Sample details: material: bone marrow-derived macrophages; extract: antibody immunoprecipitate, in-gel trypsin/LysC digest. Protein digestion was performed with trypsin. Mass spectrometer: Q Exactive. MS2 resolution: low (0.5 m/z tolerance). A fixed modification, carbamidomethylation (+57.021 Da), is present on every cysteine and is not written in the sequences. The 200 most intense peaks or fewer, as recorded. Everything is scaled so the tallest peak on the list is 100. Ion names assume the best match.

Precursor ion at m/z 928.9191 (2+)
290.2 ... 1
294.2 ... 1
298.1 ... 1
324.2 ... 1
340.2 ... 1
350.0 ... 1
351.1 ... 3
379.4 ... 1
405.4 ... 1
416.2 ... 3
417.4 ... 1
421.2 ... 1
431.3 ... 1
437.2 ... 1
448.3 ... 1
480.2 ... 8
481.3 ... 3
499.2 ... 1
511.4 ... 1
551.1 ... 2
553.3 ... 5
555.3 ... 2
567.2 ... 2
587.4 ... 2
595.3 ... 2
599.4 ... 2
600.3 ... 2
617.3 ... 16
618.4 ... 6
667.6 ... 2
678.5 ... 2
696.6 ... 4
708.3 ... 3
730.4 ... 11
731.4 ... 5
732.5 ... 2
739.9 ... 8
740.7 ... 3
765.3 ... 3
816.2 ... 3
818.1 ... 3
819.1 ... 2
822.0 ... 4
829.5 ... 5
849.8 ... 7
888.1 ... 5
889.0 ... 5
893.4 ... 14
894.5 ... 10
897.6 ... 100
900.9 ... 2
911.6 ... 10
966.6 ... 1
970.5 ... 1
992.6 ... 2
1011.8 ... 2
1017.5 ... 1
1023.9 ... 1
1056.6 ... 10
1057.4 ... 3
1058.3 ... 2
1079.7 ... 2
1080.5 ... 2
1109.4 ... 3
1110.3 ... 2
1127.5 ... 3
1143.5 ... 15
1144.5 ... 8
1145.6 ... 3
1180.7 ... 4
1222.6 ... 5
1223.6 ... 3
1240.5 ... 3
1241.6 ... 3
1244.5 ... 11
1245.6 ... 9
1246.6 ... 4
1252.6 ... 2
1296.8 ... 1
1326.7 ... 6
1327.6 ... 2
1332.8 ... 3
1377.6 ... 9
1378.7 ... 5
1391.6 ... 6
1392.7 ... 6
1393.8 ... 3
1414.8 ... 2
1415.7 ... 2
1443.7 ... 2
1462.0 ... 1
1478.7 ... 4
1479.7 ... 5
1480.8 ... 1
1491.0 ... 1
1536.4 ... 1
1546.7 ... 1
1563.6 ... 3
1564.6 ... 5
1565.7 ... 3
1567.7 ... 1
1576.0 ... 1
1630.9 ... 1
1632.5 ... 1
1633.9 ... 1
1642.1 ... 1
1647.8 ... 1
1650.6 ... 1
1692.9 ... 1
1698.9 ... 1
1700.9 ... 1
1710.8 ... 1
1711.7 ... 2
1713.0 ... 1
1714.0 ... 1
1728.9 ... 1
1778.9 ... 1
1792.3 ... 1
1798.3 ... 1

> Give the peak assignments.
893.4 y6, 1056.6 y7 +Y, 1143.5 y8 +S, 1377.6 y10 +FS, 1478.7 y11 +T, 739.9 y11^2, 849.8 y13^2 +GY, 480.2 b5, 351.1 a4, 481.3 b5 isotope, 894.5 y6 isotope, 1057.4 y7 isotope, 1144.5 y8 isotope, 1378.7 y10 isotope

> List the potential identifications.
ASGYTFSSYWM[Oxidation]NWIK
P(correct): 95%
Lower-ranked matches: -

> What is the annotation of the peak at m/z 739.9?
The ion y11^2 gives the peak at m/z 739.9; it corresponds to the last 11 residues (TFSSYWMNWIK), charge 2+.

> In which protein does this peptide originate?
MAb 6H10 heavy chain (VH-CH1, A0A0U5BRI3), residues 43 to 57.

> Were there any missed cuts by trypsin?
Count: 0.